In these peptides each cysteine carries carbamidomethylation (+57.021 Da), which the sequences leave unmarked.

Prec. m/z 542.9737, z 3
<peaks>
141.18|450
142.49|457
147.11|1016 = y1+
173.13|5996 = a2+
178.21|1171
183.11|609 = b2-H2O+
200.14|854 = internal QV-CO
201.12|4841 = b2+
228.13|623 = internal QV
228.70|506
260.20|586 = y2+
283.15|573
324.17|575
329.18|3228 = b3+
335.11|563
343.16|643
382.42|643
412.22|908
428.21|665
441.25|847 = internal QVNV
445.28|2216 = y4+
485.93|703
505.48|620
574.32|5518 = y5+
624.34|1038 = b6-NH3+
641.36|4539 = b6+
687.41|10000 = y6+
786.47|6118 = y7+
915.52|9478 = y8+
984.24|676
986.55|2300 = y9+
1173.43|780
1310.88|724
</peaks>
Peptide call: SLQVNVAEVLENAIK (confident, 99%)
Formula: C71H123N19O24
Precursor error: +0.3 ppm
Explained intensity: 85%
Backbone bonds with an ion: 10 of 14
Observed mass: 1625.899 Da
Order not fixed by the main ion series: S1-L2, V4-V6, N12-A13

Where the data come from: The study covers Spodoptera frugiperda and Trichoplusia ni. Recorded for this sample: strain: High Five; material: cells; extract: tryptic peptides, high pH reversed-phase prefractionated; method: MaxQuant Andromeda peak list, HCD FTMS. The digesting enzyme was trypsin. The software merged each recognised isotope cluster into one peak at charge 1.